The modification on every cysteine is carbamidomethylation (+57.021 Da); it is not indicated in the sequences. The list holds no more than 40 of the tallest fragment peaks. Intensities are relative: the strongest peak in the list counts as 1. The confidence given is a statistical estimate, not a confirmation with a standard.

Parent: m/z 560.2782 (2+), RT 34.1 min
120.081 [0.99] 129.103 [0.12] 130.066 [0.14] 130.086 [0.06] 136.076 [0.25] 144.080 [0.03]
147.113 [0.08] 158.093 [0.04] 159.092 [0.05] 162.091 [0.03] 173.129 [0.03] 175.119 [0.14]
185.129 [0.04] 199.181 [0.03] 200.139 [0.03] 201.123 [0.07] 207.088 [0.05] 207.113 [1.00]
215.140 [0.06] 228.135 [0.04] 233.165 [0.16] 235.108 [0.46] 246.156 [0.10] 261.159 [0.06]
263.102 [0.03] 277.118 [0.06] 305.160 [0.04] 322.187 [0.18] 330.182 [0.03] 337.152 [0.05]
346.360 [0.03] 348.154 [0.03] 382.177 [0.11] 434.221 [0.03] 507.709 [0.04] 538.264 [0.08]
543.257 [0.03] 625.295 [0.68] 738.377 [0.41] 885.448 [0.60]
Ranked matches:
- SFFLSSEFR | confident
Elemental formula: C53H74N12O15 | Calculated mass: 1118.5397 Da | Precursor error: +2.0 ppm | Matched intensity: 79% | Backbone bonds with an ion: 6 of 8 | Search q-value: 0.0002 | Measured neutral mass: 1118.542 Da
Ion assignments: imm F 120.081, y1-NH3 158.093, int. LS-CO 173.129, y1 175.119, int. LS 201.123, a2 207.113, int. FL-CO 233.165, b2 235.108, int. FL 261.159, int. EF 277.118, y2-NH3 305.160, y2 322.187, b3 382.177, y7-H2O^2 434.221, y4 538.264, y5 625.295, y6 738.377, y7 885.448

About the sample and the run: Experimental condition: organism: Plasmodium falciparum; strain: NF54; extract: streptavidin pull-down of biotinylated proteins; method: nanoLC-MS/MS Orbitrap Exploris 480 DDA positive mode. Protease used: trypsin. Tandem mass spectra were obtained by HCD.